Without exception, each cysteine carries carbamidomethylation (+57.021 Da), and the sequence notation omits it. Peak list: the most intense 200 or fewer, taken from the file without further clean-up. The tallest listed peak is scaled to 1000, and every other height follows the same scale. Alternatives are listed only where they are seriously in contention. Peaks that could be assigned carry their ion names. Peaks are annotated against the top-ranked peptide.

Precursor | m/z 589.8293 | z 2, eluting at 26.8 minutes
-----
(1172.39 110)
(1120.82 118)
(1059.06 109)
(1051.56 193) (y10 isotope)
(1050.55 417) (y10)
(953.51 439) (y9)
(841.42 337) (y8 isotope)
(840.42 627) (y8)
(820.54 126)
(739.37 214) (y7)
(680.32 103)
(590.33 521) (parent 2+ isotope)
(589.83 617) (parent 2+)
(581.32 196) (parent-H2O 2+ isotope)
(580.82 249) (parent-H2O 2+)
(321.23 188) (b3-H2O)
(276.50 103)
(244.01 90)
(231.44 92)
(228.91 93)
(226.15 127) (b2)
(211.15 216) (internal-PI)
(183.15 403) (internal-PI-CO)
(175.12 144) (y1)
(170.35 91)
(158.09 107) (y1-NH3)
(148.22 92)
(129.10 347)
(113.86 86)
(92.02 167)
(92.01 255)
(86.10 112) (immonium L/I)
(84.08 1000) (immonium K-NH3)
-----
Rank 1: KPITSGGVTYR (99%)
Molecular formula: C52H87N15O16; Error: -1.3 ppm; Cleavages seen: 5 of 10; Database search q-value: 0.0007

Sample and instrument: Sampled organism(s): Sus scrofa domesticus. Cleaved with trypsin. Mass spectrometer Q Exactive HF, fragmentation HCD.